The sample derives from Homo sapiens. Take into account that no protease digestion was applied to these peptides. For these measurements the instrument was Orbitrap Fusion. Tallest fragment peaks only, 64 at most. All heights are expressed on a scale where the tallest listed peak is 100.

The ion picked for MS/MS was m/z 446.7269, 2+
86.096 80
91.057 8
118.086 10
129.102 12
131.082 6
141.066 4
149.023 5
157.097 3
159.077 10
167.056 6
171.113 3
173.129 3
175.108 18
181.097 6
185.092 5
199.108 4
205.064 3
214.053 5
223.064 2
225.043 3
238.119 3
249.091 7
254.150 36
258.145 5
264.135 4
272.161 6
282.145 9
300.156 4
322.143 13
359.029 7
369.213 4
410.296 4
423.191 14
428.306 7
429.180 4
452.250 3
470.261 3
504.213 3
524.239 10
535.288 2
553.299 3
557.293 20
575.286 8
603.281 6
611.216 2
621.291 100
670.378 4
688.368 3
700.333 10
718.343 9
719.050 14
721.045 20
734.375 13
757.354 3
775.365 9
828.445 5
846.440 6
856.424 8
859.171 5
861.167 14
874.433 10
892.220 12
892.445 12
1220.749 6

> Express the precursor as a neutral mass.
Result 891.439 Da; calc: (m/z − 1.00728) × 2.

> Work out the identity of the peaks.
86.096 = L/I immonium | 118.086 = y1 | 131.082 = a2 | 141.066 = b2-H2O | 157.097 = y2-H2O | 159.077 = b2 | 171.113 = int(PT-CO) | 175.108 = y2 | 181.097 = int(PT-H2O) | 199.108 = int(PT) | 205.064 = int(M[Oxidation]G) | 249.091 = int(TM[Oxidation]) | 254.150 = b3-H2O | 258.145 = y3-CH4SO | 272.161 = b3 | 282.145 = int(PTT-H2O) | 300.156 = int(PTT) | 322.143 = y3 | 369.213 = b4 | 423.191 = y4 | 452.250 = b5-H2O | 470.261 = b5 | 504.213 = int(PTTM[Oxidation]G) | 524.239 = y5 | 553.299 = b6-H2O | 557.293 = y6-CH4SO | 603.281 = y6-H2O | 621.291 = y6 | 670.378 = y7-CH4SO | 700.333 = b7-H2O | 718.343 = b7 | 734.375 = y7 | 757.354 = b8-H2O | 775.365 = b8 | 892.445 = prec

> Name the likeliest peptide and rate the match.
1. ASLPTTM[Oxidation]GV (99%)

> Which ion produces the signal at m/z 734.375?
m/z 734.375 is assigned as y7, that is, the last 7 residues (LPTTMGV), charge 1+.

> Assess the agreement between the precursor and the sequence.
The m/z should be 446.7259 in theory, so the error is +2.3 ppm.

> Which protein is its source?
Ubiquitin-like modifier-activating enzyme 5 (UBA5, Q9GZZ9), residues 252 to 260.

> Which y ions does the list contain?
y1, y2, y3, y4, y5, y6 and y7.